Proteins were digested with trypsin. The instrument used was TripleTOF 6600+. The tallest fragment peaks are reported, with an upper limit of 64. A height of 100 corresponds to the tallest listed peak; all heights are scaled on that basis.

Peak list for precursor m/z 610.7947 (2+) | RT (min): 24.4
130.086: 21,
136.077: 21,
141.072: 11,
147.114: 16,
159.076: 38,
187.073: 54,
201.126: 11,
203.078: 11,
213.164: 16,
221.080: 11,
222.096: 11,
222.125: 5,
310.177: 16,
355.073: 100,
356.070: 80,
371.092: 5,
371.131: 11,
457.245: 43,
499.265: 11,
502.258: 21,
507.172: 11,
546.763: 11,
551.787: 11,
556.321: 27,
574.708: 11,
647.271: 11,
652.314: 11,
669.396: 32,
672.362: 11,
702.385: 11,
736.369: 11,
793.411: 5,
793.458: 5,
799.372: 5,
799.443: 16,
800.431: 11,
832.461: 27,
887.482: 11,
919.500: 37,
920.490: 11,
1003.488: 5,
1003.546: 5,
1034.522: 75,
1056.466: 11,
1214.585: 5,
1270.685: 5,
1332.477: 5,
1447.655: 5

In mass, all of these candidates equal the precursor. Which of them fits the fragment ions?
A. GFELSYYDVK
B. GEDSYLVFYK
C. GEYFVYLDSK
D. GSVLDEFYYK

GEDSYLVFYK, option B.

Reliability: 99%
Peak assignments: y1-NH3 (130.086); Y immonium (136.077); y1 (147.114); a2 (159.076); b2 (187.073); y2 (310.177); y3 (457.245); y4 (556.321); b6-H2O (647.271); y5 (669.396); y6 (832.461); y7 (919.500); y8 (1034.522); b9-H2O (1056.466)